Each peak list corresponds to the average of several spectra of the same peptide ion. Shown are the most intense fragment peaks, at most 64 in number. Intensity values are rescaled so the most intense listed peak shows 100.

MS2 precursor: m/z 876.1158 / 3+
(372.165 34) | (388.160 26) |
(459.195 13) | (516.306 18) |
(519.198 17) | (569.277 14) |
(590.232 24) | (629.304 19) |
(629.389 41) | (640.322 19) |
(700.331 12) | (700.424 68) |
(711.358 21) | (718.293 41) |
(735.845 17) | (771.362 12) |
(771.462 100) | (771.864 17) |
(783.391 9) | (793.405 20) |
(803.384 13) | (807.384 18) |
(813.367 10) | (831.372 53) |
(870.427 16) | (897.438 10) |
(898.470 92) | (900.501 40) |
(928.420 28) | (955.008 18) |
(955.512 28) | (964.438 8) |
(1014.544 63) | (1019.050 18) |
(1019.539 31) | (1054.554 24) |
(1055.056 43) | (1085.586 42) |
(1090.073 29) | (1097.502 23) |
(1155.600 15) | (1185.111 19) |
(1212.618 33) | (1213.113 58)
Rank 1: AMGGMAAQIPIKDDAAANEAALELVR
How sure: very high
Modifications: none
Theoretical neutral mass: 2625.3255 Da
Backbone bonds with an ion: 18 of 25
Protein match: Malate synthase, glyoxysomal (LIP, P49081)
Protein positions: 336-361
Order not fixed by the main ion series: A1-M2, K12-D14, E23-R26
Annotated peaks: 771.462 [y7], 898.470 [y17^2], 700.424 [y6], 1014.544 [y9], 1213.113 [y24^2 iso1], 831.372 [b9], 1055.056 [y20^2 iso1], 1085.586 [y10], 629.389 [y5], 718.293 [b8], 900.501 [y8], 1212.618 [y24^2], 1019.539 [y19^2 iso1], 1090.073 [y21^2], 955.512 [y18^2 iso1], 928.420 [b10], 1054.554 [y20^2], 590.232 [b7], 793.405 [y15^2], 640.322 [internal-PIKDDA], 516.306 [y4], 1019.050 [y19^2], 955.008 [y18^2], 519.198 [b6], 735.845 [b15^2], 771.864 [b16^2 iso1], 870.427 [prec-NH3^3], 1155.600 [y22^2], 569.277 [internal-PIKDD], 803.384 [a9], 771.362 [b16^2], 700.331 [b14^2], 813.367 [b9-H2O]

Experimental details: This sample is of Zea mays origin. MS/MS fragmentation: CID.